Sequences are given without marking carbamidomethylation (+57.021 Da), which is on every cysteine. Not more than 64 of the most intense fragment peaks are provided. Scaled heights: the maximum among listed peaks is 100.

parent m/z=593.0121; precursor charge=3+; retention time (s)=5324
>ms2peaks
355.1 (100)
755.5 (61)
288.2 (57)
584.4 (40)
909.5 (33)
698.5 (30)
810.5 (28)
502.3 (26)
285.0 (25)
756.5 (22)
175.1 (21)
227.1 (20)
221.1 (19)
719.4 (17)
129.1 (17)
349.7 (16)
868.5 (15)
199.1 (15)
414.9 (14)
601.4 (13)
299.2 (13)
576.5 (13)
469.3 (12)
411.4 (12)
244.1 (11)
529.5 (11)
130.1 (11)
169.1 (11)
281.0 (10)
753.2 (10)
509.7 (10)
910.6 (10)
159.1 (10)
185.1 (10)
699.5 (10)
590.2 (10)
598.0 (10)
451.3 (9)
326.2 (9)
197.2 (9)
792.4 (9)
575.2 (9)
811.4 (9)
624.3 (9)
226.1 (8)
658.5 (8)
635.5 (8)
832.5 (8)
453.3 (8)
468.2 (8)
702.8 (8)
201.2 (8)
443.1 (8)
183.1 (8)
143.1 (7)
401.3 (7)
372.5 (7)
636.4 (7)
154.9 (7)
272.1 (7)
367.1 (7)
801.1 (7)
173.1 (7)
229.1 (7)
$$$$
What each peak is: 355.1 is b4-NH3+ | 755.5 is y7+ | 288.2 is y2+ | 584.4 is b6+ | 909.5 is b9+ | 698.5 is y6+ | 810.5 is b8+ | 502.3 is y4+ | 756.5 is y7+ M+1 | 175.1 is y1+ | 129.1 is b3++ | 868.5 is y8+ | 601.4 is y5+ | 910.6 is b9+ M+1 | 699.5 is y6+ M+1 | 811.4 is b8+ M+1 | 453.3 is b5-H2O+ | 183.1 is b2-NH3+ | 229.1 is a3+
ID: KAGDVIPEVLGPVVDLR
Est. probability: 0.99
Modified residues: none; Precursor mass error: -0.0 ppm; Intensity explained: 52%; Cleavages seen: 10 of 16; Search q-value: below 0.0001; Protein match: DNA ligase A (ligA, A0QUW7); Location: 397-413; Measured neutral mass: 1776.014 Da

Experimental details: Biological source: Mycolicibacterium smegmatis. Cells grown in 7H9 to OD600 0.8, lysed by lysozyme, bead-beating and sonication; proteins run briefly on SDS-PAGE, in-gel trypsin digestion; nanoLC on Orbitrap Fusion, HCD, label-free. Experimental condition: material: whole cells; medium: Middlebrook 7H9; time: mid-exponential phase (OD600 0.8); genotype: wild type. Proteolytic enzyme: trypsin. Measurements were performed with Orbitrap Fusion as the instrument. Expect fragment mass errors of up to 0.5 m/z.